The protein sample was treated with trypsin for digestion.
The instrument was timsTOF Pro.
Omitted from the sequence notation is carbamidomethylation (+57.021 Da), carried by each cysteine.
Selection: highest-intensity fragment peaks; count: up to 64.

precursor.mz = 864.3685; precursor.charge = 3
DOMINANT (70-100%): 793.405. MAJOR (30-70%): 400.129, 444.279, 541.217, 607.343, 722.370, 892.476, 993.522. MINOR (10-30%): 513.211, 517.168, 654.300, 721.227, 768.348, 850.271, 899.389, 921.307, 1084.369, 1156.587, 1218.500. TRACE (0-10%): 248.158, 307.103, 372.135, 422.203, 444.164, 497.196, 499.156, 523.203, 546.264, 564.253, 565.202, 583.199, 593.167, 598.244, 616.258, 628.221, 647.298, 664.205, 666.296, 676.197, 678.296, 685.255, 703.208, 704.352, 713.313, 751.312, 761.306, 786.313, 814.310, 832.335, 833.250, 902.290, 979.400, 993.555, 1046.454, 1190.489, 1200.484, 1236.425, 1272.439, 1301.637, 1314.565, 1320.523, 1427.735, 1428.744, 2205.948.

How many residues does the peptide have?
22 residues.

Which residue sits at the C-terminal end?
Lysine, K.

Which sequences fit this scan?
* GCDEMQEAYTSYYTVADYPVTK, 0.99

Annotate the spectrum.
[(248.16, "y2"), (444.28, "y4"), (607.34, "y5"), (722.37, "y6"), (793.41, "y7"), (892.48, "y8"), (993.52, "y9"), (1156.59, "y10"), (593.17, "b5"), (721.23, "b6"), (850.27, "b7"), (921.31, "b8"), (1084.37, "b9"), (1272.44, "b11"), (704.35, "y6-H2O"), (1301.64, "y11-H2O")]

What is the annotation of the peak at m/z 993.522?
m/z: 993.522 | Ion: y9 | Description: the last 9 residues (TVADYPVTK), charge 1+

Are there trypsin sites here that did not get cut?
None present.

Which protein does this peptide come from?
Zona pellucida sperm-binding protein 4 (Q9I9M8, Oncorhynchus mykiss), residues 388 to 409 (not unique: other genes encoding it, 5).

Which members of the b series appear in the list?
b5, b6, b7, b8, b9 and b11.